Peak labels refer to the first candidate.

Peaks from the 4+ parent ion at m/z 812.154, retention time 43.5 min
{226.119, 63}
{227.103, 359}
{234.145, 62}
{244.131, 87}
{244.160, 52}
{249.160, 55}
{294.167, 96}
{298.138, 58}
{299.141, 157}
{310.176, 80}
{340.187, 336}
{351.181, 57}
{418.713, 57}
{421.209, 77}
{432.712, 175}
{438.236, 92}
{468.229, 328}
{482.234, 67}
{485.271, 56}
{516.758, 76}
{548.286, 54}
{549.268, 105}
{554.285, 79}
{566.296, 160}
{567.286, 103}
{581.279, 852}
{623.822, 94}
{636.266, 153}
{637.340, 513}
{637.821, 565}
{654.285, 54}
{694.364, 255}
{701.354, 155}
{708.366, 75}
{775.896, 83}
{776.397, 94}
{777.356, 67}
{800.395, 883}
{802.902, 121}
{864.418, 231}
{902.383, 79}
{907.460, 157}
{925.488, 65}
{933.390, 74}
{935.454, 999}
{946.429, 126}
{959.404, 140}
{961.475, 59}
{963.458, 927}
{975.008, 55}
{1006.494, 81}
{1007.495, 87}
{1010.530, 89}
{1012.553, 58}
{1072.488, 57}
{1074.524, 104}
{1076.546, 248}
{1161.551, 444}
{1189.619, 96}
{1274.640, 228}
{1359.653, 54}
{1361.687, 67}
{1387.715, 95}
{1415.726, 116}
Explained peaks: 249.16 = a2, 298.14 = APE internal, 310.18 = y2, 340.19 = PEL internal, 421.21 = y3-NH3, 438.24 = y3, 482.23 = y7(2+), 548.29 = y4-H2O, 549.27 = y4-NH3, 554.29 = RHPY internal, 566.30 = y4, 708.37 = y11(2+), 800.40 = y6, 946.43 = y7-NH3, 963.46 = y7, 1076.55 = y8, 1189.62 = y9, 1415.73 = y11
Possible identities: {"YLYEVARRHPYFYAPELLYYAQQYK picked at isotope +1": "strong, 90%"}
Elemental formula: C158H218N36O39 | Calculated mass: 3243.6182 Da | Explained intensity: 31% | Bonds covered: 8 of 24 | Residues whose order the peaks leave open: Y1-A14, P15-E16, Y20-A21, Y24-K25

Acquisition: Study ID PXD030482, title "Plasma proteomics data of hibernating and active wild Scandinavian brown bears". This sample is of Ursus arctos arctos origin. Proteins were proteolysed with trypsin. Mass spectrometer: Q Exactive HF. Fragmentation method: HCD.